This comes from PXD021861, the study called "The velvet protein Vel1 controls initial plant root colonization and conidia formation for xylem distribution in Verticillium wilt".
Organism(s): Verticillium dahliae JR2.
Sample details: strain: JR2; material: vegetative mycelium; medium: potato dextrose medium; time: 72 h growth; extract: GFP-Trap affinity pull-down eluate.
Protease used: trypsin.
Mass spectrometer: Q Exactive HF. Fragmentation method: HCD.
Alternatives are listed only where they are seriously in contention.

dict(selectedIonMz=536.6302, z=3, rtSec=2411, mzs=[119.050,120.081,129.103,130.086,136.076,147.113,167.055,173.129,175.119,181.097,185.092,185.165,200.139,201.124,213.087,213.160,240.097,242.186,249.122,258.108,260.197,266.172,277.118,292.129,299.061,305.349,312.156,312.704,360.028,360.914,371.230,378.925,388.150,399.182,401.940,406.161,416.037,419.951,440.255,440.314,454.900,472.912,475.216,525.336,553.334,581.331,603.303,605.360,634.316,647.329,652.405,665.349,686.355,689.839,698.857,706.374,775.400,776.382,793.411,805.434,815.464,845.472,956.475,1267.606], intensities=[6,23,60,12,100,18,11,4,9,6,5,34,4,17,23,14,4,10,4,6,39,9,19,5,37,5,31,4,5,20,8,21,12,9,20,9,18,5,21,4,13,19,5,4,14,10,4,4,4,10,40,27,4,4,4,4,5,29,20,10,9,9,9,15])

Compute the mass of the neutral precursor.
From (m/z − 1.00728) × 3 we get 1606.869 Da.

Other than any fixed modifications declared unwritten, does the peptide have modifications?
Nope.

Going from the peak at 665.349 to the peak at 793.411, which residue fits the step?
The gap equals 128.062 and corresponds to glutamine (Q), which has a residue mass of 128.059.

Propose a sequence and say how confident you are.
VLKPDVYQEFELK - 99%

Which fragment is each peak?
136.08 immonium Y; 129.10 y1-18; 652.41 b6; 260.20 y2; 185.17 a2; 312.16 int. PDV; 776.38 y6-17; 665.35 y5; 213.09 int. PD; 120.08 immonium F; 793.41 y6; 277.12 int. EF; 147.11 y1; 1267.61 y10; 553.33 b5; 213.16 b2; 388.15 int. EFE-18; 130.09 y1-17; 242.19 y2-18; 956.48 y7; 406.16 int. EFE; 815.46 b7; 371.23 y3-18; 258.11 int. QE; 775.40 y6-18; 475.22 int. PDVY; 185.09 int. PD-28; 292.13 int. YQ; 634.32 y10^2+; 689.84 y11-17^2+; 249.12 int. EF-28; 240.10 int. QE-18

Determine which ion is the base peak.
That's immonium Y at m/z 136.076, in other words the immonium ion of tyrosine.